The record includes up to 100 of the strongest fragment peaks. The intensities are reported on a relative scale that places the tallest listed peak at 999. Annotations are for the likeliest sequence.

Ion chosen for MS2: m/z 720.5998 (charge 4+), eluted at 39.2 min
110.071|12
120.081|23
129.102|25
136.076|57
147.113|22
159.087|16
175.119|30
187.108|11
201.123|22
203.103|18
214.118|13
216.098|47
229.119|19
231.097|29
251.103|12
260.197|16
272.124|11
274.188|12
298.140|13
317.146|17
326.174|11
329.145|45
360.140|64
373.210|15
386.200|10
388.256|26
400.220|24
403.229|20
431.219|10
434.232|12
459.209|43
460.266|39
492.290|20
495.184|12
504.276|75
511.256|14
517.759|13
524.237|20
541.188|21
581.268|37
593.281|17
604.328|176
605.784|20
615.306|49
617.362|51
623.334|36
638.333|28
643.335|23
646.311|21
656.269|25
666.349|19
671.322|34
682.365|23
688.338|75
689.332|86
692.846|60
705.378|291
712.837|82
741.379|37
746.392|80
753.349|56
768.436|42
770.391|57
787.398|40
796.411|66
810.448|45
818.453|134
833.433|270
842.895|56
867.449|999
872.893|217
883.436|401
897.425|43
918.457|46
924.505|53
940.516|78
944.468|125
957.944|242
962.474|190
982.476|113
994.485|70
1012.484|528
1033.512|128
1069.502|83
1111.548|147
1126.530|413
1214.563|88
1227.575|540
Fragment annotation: 110.071 -> Imm-H | 120.081 -> Imm-F | 129.102 -> y1-H2O | 147.113 -> y1 | 203.103 -> a2 | 231.097 -> b2 | 260.197 -> y2 | 360.140 -> b3 | 388.256 -> y4 | 459.209 -> b4 | 604.328 -> y6 | 705.378 -> y7 | 818.453 -> y8 | 872.893 -> b15++ | 944.468 -> b8 | 957.944 -> b17++
Leading candidate: TEEVLEKDGWFHTGDIGM[+15.9949]ITTDGALK 0.90
Modified residues: oxidation on M18
Precursor error: +0.2 ppm
Explained intensity: 20%
Cleavages seen: 12 of 25
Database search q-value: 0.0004
Protein match: Long-chain-fatty-acid--CoA ligase (PPAR00522_LOCUS1212, A0A7S0UJY6)
Precursor neutral mass: 2878.370 Da
Residues the ladder does not order: T1-E2, L5-D8, G9-D15, I16-G17, T21-D22, G23-A24

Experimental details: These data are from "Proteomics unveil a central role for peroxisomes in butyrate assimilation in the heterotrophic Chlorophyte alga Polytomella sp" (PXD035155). The sample was prepared from Polytomella sp. SAG 198.80. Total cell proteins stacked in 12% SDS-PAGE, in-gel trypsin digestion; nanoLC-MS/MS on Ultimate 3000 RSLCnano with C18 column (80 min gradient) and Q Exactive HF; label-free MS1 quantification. Conditions of this sample: strain: SAG 198.80; material: cells; medium: HBP medium with butyrate (1 gC/L); time: exponential growth phase. Proteolysis was carried out with trypsin. Spectra were acquired on Q Exactive HF.